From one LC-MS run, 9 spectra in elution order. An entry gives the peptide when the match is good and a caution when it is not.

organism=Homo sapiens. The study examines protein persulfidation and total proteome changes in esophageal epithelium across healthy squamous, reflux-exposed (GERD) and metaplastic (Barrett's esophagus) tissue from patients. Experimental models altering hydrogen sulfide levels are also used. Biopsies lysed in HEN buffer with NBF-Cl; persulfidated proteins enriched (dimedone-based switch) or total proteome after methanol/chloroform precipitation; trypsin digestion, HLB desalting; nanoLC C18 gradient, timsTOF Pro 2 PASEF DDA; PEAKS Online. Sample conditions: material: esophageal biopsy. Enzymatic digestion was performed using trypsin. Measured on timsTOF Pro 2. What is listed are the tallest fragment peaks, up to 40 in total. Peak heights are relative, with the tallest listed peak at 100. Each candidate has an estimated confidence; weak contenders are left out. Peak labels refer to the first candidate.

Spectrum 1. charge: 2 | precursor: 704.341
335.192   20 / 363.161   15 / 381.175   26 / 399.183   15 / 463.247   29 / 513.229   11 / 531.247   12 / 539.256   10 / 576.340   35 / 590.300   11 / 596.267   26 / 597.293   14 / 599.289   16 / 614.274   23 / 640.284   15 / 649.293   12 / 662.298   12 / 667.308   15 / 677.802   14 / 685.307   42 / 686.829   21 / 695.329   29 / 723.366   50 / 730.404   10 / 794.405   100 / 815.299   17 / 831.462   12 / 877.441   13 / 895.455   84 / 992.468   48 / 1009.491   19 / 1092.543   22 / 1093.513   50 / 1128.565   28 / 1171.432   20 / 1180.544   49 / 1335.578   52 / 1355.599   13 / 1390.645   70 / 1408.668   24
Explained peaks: 335.192: y3, 463.247: y4, 576.340: y5, 723.366: y6, 794.405: y7, 895.455: y8, 1009.491: y9, 599.289: y11 2+, 399.183: b4, 513.229: b5, 614.274: b6, 685.307: b7, 730.404: y7-CH4SO, 877.441: y8-H2O, 992.468: y9-NH3, 1092.543: y10-H2O, 1093.513: y10-NH3, 1180.544: y11-NH3, 381.175: b4-H2O, 596.267: b6-H2O, 667.308: b7-H2O, 695.329: parent-H2O 2+
Candidates, best first:
* E[-18.0106]VSTNTAM[+15.9949]IQTSK (tentative, 55%)
* EVST[-18.0106]NTAM[+15.9949]IQTSK (doubtful, 30%)
* EVS[-18.0106]TNTAM[+15.9949]IQTSK (doubtful, 5%)
The site of the modification is ambiguous.
Precursor neutral mass: 1406.667 Da

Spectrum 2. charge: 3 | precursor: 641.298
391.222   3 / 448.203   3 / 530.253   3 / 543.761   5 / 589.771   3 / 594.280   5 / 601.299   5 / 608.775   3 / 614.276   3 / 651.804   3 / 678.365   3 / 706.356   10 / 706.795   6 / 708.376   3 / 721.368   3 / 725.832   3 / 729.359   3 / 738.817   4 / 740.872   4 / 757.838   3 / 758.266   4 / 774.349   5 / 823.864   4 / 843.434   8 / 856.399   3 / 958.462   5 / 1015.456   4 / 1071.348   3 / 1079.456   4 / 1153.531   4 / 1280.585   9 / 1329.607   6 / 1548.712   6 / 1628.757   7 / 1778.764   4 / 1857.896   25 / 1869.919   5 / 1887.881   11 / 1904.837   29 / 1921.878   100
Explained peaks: 721.368: y6, 1079.456: y9, 608.775: y10 2+, 706.356: b5, 843.434: b6, 543.761: b8 2+, 1329.607: b10, 738.817: b11 2+, 774.349: b12 2+, 823.864: b13 2+, 757.838: y12-NH3 2+, 1628.757: b13-H2O
Candidates, best first:
* SFRW[+15.9949]LHNEDQM[+15.9949]AVEK (tentative, 60%)
* something else (tentative, 40%)
Precursor neutral mass: 1920.872 Da

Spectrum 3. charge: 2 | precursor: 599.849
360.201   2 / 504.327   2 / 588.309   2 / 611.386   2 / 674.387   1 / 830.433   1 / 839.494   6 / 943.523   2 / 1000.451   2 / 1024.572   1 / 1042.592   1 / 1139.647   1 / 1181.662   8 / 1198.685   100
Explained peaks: 360.201: y3, 588.309: y5, 830.433: y7, 943.523: y8, 1042.592: y9, 611.386: b5, 839.494: b7, 1024.572: b9, 1198.685: parent
Candidates, best first:
* RVILEIDNAR (fairly confident, 90%)
PTMs: none
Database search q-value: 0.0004
Precursor neutral mass: 1197.683 Da
Order not fixed by the main ion series: L4-E5, I6-D7, N8-A9

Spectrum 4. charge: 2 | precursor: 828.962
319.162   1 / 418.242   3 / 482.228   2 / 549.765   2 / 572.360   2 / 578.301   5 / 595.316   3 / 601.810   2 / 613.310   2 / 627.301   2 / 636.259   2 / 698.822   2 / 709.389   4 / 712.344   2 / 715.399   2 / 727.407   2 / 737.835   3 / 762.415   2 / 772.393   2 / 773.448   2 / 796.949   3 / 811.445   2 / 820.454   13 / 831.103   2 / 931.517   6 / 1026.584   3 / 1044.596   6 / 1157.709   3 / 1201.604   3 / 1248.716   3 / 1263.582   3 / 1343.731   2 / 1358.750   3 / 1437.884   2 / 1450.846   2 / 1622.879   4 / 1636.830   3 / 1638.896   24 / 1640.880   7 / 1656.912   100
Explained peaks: 319.162: y3, 773.448: y7, 931.517: y9, 1044.596: y10, 1157.709: y11, 1358.750: y13, 715.399: y14 2+, 727.407: b14 2+, 1026.584: y10-H2O, 482.228: b5-H2O, 595.316: b6-H2O, 709.389: b7-NH3, 820.454: parent-NH3 2+, 1656.912: parent
Candidates, best first:
* QVANSIITGNKIVN[+0.9840]GK (fairly confident, 90%)
PTMs: deamidation on N14
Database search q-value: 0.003
Precursor neutral mass: 1655.909 Da
Order not fixed by the main ion series: Q1-V2, N4-S5, T8-G9, N10-V13, G15-K16

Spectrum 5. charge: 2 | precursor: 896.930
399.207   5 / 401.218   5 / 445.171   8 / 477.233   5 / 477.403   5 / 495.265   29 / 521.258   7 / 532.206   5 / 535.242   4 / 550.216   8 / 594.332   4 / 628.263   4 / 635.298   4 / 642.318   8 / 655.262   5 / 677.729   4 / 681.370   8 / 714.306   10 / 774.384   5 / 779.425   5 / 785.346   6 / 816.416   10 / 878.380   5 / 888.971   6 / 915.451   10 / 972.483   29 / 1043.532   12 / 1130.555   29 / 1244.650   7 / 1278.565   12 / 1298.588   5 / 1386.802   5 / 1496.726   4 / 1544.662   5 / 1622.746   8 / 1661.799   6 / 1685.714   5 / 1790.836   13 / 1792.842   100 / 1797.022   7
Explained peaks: 495.265: y5, 594.332: y6, 681.370: y7, 915.451: y9, 972.483: y10, 1043.532: y11, 1130.555: y12, 1622.746: y16, 550.216: b5, 878.380: b9, 1298.588: b13, 445.171: b4-H2O, 532.206: b5-H2O, 1792.842: parent
Candidates, best first:
* GLM[+31.9898]ESISAGSFSVPGGHK (fairly confident, 85%)
* something else (doubtful, 15%)
PTMs: dioxidation on M3
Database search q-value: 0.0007
Precursor neutral mass: 1791.845 Da
Order not fixed by the main ion series: G1-L2, M3-S5, S10-F11, P14-K18

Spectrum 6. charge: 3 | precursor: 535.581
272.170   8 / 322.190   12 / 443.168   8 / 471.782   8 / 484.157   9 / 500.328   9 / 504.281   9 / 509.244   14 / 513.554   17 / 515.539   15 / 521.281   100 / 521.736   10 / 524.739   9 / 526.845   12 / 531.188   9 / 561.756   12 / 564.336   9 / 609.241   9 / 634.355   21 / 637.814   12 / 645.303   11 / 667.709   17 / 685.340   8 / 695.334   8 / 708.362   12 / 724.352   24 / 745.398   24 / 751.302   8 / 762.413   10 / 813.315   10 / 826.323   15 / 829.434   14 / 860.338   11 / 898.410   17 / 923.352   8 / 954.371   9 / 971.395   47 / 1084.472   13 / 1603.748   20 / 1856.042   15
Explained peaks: 322.190: y2, 521.281: y4, 634.355: y5, 762.413: y6, 971.395: b9, 1084.472: b10, 745.398: y6-NH3, 898.410: y7-NH3, 954.371: b9-NH3
Candidates, best first:
* ESISVSSEQLAQFR, carrying an aluminium ion in place of three protons (+23.958 Da) at an undetermined site (tentative, 40%)
* something else (tentative, 60%)
Precursor neutral mass: 1603.721 Da

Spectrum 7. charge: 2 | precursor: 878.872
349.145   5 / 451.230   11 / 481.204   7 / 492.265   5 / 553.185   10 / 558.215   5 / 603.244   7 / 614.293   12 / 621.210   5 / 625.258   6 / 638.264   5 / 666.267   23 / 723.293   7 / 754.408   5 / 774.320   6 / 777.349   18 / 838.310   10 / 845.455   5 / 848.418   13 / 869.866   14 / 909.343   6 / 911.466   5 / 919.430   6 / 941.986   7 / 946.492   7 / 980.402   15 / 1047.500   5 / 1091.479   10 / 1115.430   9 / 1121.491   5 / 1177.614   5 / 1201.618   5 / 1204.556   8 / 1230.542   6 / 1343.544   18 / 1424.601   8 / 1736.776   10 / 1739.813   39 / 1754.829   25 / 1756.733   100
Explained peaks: 451.230: y3, 614.293: y4, 777.349: y5, 919.430: y7, 1091.479: y9, 1204.556: y10, 1343.544: y11, 553.185: b6, 666.267: b7, 723.293: b8, 838.310: b9, 909.343: b10, 980.402: b11, 1424.601: y12-H2O, 869.866: parent-H2O 2+, 1756.733: parent, 603.244: int(YYFE)
Candidates, best first:
* AAGDVDIGDAAYYFER with an aluminium ion in place of three protons (+23.958 Da) (unlocalised) (fairly confident, 90%)
Precursor neutral mass: 1755.729 Da

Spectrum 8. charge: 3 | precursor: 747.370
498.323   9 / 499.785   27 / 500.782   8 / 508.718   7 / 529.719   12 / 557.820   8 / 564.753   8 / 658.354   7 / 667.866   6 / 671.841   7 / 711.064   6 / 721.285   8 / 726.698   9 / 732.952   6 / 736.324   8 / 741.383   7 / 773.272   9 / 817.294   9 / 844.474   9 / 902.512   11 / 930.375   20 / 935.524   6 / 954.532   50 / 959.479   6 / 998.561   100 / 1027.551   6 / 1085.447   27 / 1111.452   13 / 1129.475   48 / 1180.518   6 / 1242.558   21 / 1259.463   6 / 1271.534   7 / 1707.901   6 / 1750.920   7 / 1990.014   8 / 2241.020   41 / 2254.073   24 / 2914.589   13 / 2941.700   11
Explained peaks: 998.561: y10, 499.785: y10 2+, 817.294: b8, 930.375: b9, 1129.475: b11, 1242.558: b12
Candidates, best first:
* STAEGEAFIQALPGSGTTPLLR and an aluminium ion in place of three protons (+23.958 Da), position not fixed by the fragments (tentative, 40%)
* something else (tentative, 60%)
Precursor neutral mass: 2239.088 Da

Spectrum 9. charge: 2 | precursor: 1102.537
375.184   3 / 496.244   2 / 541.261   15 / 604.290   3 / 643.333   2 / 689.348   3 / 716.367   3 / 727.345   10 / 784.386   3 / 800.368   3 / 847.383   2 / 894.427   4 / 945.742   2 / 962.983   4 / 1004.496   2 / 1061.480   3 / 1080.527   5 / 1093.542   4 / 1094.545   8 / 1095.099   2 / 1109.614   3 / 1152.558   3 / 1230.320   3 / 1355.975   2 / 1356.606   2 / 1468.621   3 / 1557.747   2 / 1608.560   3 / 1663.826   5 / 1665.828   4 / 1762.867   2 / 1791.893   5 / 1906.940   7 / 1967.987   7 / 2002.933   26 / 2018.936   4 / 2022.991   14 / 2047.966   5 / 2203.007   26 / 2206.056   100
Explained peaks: 541.261: y4, 727.345: y5, 1557.747: y13, 2047.966: y17, 1663.826: b15, 2022.991: b18, 894.427: y15-H2O 2+, 716.367: b7-H2O, 1906.940: b17-NH3, 1093.542: parent-H2O 2+
Candidates, best first:
* GVLETFSGTETNKIWPYVY (leaning, 80%)
* something else (doubtful, 20%)
Precursor neutral mass: 2203.059 Da